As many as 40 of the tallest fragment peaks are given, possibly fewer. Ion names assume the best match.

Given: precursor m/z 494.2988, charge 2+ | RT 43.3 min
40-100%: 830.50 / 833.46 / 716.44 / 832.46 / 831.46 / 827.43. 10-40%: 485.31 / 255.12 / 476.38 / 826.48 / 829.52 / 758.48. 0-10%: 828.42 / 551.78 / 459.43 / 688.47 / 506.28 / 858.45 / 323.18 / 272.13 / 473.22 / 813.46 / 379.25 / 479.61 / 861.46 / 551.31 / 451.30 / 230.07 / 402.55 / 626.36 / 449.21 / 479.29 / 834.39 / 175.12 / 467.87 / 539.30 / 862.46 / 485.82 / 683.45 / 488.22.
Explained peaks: 175.12: y_1 | 255.12: y_2-NH3 | 272.13: y_2 | 449.21: b_2 | 485.31: prec-H2O^2 | 488.22: b_3-H2O | 506.28: b_3 | 539.30: y_5 | 626.36: y_6 | 688.47: a_5 | 716.44: b_5 | 813.46: b_6
Peptide: [TMTpro]-GSGPLPR
ID confidence: 95%
Theoretical neutral mass: 986.5834 Da | Precursor mass error: -0.3 ppm | Matched intensity: 27% | Order not shown by the fragments: P4-L5

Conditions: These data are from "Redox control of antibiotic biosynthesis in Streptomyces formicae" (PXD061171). The biological material was derived from Streptomyces formicae. Recorded for this sample: material: whole-cell biomass; medium: SFM agar; time: 5 days growth. Cleavage enzyme: trypsin. The mass spectrometer used was Orbitrap Eclipse, with CID as the fragmentation method. Fragment tolerance: 0.5 m/z.